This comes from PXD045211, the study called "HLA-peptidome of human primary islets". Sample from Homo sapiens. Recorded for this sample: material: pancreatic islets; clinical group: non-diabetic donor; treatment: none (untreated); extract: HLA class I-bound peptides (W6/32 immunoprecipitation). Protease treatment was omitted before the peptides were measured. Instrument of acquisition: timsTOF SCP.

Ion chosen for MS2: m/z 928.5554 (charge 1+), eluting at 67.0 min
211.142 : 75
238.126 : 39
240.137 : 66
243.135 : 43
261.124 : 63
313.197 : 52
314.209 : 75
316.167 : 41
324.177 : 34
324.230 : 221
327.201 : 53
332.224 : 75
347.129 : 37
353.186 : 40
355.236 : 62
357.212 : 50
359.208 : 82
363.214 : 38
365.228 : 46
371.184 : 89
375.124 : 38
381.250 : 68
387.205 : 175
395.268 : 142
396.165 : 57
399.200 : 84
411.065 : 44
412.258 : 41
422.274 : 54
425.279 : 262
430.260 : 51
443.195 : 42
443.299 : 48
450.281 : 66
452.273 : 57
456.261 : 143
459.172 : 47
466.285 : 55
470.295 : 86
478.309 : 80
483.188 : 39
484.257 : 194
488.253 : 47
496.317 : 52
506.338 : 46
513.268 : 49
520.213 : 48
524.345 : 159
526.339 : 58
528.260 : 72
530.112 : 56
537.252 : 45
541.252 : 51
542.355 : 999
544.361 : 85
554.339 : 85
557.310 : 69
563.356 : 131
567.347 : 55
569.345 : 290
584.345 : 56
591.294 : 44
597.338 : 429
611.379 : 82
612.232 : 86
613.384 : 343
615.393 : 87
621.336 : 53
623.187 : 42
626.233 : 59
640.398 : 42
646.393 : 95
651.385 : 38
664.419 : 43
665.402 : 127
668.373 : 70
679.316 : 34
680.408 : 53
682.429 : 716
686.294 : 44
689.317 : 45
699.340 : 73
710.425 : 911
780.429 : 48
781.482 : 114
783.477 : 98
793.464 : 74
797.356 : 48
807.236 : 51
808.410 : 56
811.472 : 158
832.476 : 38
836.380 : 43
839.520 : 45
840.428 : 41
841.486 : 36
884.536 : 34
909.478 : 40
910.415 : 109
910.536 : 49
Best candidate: FPAAPLLTV 99%
Modified residues: none; Chemical formula: C46H73N9O11; Mass error: +5.6 ppm; Intensity explained: 58%; Backbone bonds with an ion: 7 of 8; Source protein: Membralin (TMEM259, Q4ZIN3); Species: Homo sapiens; Precursor neutral mass: 927.548 Da; Residues the ladder does not order: P2-A3
Annotated peaks: 240.137 (PAA internal) | 314.209 (y3-18) | 316.167 (b3) | 324.230 (PLL internal) | 332.224 (y3) | 359.208 (a4) | 387.205 (b4) | 395.268 (APLL internal) | 425.279 (PLLT internal) | 456.261 (a5) | 484.257 (b5) | 524.345 (y5-18) | 542.355 (y5) | 563.356 (PAAPLL internal) | 569.345 (a6) | 597.338 (b6) | 613.384 (y6) | 682.429 (a7) | 710.425 (b7) | 781.482 (y8) | 783.477 (a8) | 793.464 (b8-18) | 811.472 (b8) | 910.536 (p-18)